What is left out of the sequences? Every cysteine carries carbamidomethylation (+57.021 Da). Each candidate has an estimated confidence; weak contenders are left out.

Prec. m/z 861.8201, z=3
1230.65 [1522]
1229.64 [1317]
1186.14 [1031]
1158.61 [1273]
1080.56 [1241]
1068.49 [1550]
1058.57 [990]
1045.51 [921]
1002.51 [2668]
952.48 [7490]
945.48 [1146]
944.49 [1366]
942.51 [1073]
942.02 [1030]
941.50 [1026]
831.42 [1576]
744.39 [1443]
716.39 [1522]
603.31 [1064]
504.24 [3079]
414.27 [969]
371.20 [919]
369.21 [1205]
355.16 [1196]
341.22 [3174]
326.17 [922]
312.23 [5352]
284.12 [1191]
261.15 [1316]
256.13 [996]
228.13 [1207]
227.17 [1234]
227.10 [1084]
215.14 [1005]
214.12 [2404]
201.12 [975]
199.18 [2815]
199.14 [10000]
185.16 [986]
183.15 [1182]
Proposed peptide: VVLINYGPEAGKLATIIDIVDQNK
Confidence: very likely, 90%
Modified residues: none; Calculated monoisotopic mass: 2582.4320 Da; Precursor error: +2.5 ppm; Matched intensity: 45%; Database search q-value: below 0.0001; Precursor neutral mass: 2582.438 Da
Peak labels:
- b2, 199.14
- b3, 312.23
- internal-LIN, 341.22
- y4, 504.24
- y7, 831.42
- y6, 716.39
- y8, 944.49
- y2, 261.15
- internal-GPEA, 355.16
- internal-GPE, 284.12
- y5, 603.31
- y18^2, 941.50
- internal-KLAT, 414.27
- y3-H2O, 371.20

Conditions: The sample was sourced from Phaeodactylum tricornutum. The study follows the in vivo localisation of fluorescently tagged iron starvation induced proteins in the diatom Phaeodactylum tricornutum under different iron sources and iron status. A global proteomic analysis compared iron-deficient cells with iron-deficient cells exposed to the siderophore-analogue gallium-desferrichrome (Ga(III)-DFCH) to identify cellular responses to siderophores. The digesting enzyme was trypsin. Spectra from Q Exactive Plus.